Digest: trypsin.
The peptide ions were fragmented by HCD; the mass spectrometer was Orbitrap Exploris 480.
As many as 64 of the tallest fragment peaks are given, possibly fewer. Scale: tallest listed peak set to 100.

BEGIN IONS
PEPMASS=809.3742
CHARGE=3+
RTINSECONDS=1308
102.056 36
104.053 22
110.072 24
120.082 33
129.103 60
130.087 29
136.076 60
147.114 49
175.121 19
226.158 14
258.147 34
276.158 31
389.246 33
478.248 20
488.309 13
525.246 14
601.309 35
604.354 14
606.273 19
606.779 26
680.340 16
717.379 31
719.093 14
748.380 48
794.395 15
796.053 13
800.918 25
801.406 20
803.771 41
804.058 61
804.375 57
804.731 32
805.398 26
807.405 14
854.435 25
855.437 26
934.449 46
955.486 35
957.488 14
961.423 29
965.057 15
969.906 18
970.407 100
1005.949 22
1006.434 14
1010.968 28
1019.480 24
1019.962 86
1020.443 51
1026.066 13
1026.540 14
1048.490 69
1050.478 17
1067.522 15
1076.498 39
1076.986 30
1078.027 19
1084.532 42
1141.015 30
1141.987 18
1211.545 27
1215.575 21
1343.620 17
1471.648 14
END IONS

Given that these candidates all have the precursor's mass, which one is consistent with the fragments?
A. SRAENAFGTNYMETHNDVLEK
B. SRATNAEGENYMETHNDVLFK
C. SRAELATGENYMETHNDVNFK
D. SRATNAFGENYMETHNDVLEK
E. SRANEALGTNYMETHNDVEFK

Choice D, SRATNAFGENYMETHNDVLEK.

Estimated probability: 0.99
Peaks accounted for: y1 = 147.114, y2 = 276.158, y3 = 389.246, y4 = 488.309, y6 = 717.379, y7 = 854.435, y8 = 955.486, y8^2 = 478.248, y9 = 1084.532, y10 = 1215.575, y17^2 = 1005.949, b6 = 601.309, b7 = 748.380, b8 = 805.398, b9 = 934.449, b10 = 1048.490, b11 = 1211.545, b11^2 = 606.273, b13 = 1471.648, b17^2 = 969.906, y1-H2O = 129.103, y1-NH3 = 130.087, y2-H2O = 258.147, imm(E) = 102.056, imm(M) = 104.053, imm(H) = 110.072, imm(F) = 120.082, imm(Y) = 136.076, b11^2 isotope = 606.779, y7 isotope = 855.437